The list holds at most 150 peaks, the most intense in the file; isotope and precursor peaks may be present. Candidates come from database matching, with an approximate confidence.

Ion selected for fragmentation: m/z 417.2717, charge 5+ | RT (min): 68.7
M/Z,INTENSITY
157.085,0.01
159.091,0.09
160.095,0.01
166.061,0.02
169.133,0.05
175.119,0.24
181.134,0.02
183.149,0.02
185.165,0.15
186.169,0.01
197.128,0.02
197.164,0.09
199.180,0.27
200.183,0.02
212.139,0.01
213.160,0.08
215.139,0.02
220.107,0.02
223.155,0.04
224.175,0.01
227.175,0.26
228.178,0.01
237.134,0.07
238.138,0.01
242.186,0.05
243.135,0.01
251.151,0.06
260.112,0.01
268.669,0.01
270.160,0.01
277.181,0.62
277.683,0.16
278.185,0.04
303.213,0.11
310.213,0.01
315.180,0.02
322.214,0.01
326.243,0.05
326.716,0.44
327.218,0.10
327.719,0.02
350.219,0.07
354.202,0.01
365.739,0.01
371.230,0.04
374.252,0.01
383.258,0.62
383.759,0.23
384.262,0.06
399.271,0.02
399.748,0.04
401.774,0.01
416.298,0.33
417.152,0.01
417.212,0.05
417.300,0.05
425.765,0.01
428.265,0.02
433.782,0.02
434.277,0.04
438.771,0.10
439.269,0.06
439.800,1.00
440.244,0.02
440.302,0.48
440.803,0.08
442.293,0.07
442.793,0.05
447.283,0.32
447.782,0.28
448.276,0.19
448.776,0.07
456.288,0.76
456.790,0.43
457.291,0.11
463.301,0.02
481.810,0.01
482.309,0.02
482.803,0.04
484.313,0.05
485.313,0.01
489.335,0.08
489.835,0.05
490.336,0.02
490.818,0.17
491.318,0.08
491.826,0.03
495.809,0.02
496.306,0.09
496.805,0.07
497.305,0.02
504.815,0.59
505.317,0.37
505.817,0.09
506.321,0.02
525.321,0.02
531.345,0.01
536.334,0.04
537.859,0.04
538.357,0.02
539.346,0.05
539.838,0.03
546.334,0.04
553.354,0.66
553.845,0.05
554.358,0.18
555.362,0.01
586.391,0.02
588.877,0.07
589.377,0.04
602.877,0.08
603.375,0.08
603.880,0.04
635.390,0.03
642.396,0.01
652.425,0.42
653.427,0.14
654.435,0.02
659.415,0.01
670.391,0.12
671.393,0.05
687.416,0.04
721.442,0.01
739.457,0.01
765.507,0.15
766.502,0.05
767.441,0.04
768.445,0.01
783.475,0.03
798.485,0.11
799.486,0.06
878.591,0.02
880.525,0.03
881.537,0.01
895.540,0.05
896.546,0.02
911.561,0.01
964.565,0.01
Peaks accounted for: immonium W = 159.091; immonium W 13C = 160.095; int(PV-CO) = 169.133; y1 = 175.119; int(VL-CO) = 185.165; int(VL-CO) 13C = 186.169; int(PV) = 197.128; int(LL-CO) = 199.180; int(LL-CO) 13C = 200.183; int(VL) = 213.160; int(IE-CO) = 215.139; int(HL-CO) = 223.155; b2-H2O = 224.175; int(LL) = 227.175; int(LL) 13C = 228.178; int(VH) = 237.134; int(VH) 13C = 238.138; b2 = 242.186; int(IE) = 243.135; int(HL) = 251.151; y4-NH3++ = 268.669; y4++ = 277.181; y4++ 13C = 277.683; y4++ 13C2 = 278.185; y2 = 303.213; int(PVL) = 310.213; int(WK) = 315.180; int(VLL) = 326.243; y5++ = 326.716; y5++ 13C = 327.218; y5++ 13C2 = 327.719; int(LVH) = 350.219; b3-NH3 = 354.202; b3 = 371.230; y6++ = 383.258; y6++ 13C = 383.759; y6++ 13C2 = 384.262; y3-NH3 = 399.271; b6++ = 399.748; int(IWK) = 428.265; y7++ = 439.800; y7++ 13C = 440.302; y7++ 13C2 = 440.803; b7-H2O++ = 447.283; b7-H2O++ 13C = 447.782; b7++ = 456.288; b7++ 13C = 456.790; b7++ 13C2 = 457.291; int(LLVH) = 463.301; b4 = 484.313; b4 13C = 485.313; y8++ = 489.335; y8++ 13C = 489.835; y8++ 13C2 = 490.336; b8-H2O++ = 495.809; b8-NH3++ = 496.306; b8-NH3++ 13C = 496.805; b8-NH3++ 13C2 = 497.305; b8++ = 504.815; b8++ 13C = 505.317; b8++ 13C2 = 505.817; b8++ 13C3 = 506.321; int(WKLP) = 525.321; y4-NH3 = 536.334; y9++ = 537.859; y9++ 13C = 538.357; y4 = 553.354; y4 13C = 554.358; y4 13C2 = 555.362; y10++ = 586.391; b10++ = 602.877; b10++ 13C = 603.375; b10++ 13C2 = 603.880; a5 = 642.396; y5 = 652.425; y5 13C = 653.427; y5 13C2 = 654.435; b11++ = 659.415; b5 = 670.391; b5 13C = 671.393; y6 = 765.507; b6 = 798.485; b6 13C = 799.486; y7 = 878.591; b7 = 911.561
Possible identities:
1) KIEIWKLPPVLLVHLKR (0.99)
PTMs: none; Elemental formula: C102H172N26O20; Calculated mass: 2081.3241 Da; Intensity explained: 83%; Species: Mus musculus; Order not shown by the fragments: K1-I2, H14-L15

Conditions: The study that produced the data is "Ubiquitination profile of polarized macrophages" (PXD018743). Material from Mus musculus was analysed. Conditions of this sample: material: macrophages; treatment: lipopolysaccharide; extract: K-ε-GG ubiquitin remnant peptide enrichment. Digestion: trypsin. Acquired on Q Exactive with HCD.